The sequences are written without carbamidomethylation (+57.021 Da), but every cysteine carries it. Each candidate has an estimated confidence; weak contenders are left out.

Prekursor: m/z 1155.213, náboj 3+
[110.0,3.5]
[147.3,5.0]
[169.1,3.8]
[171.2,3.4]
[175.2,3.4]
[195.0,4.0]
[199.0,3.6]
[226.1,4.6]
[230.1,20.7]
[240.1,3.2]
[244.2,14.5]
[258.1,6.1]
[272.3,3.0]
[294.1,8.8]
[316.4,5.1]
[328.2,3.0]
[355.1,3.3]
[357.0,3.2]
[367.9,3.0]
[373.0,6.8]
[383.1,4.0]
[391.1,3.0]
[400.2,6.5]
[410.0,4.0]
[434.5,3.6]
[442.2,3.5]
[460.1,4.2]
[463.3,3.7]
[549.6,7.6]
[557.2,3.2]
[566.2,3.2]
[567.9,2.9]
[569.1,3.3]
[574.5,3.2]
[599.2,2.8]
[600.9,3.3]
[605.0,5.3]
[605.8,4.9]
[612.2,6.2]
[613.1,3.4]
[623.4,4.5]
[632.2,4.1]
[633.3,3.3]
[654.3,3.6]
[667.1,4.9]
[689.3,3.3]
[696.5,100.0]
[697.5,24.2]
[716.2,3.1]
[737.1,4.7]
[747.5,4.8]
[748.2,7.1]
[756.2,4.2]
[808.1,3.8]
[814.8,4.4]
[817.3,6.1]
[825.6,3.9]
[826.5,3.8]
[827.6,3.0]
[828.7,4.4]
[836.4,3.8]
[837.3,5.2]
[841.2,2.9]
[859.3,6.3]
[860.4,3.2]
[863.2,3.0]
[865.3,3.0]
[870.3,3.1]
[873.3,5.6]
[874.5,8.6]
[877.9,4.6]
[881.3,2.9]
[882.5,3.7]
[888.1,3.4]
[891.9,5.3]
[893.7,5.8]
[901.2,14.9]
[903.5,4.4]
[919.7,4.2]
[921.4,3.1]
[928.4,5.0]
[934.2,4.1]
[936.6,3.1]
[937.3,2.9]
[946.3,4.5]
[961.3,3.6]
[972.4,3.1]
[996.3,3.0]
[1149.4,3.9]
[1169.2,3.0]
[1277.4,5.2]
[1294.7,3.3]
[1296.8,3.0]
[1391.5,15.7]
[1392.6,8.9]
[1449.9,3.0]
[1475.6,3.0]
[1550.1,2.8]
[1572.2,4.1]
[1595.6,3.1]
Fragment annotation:
y2 +PK	244.2
y5 +VCE	632.2
y7 +LQ	873.3
y11	1294.7
y12 +P	1391.5
y12 2+	696.5
y24 2+	1296.8
b4	391.1
b16 2+	836.4
b17 2+ +E	901.2
y2-H2O	226.1
y3-H2O	355.1
b5-H2O	460.1
y12 isotope	1392.6
Candidates, best first:
  DSSTSYTETKDPSSGQEVATPPVPQLQVCEPK as its M+1 isotope, probability 90%
Share of listed intensity explained: 33%; Bond coverage: 9 of 31; Order not fixed by the main ion series: D1-T4, S5-E8, T9-Q16, V18-T20, P22-Q25, L26-Q27, V28-E30, P31-K32

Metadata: The proteins were cleaved with trypsin. Fragmentation | HCD. Low-resolution MS/MS; allow 0.5 m/z on fragment masses.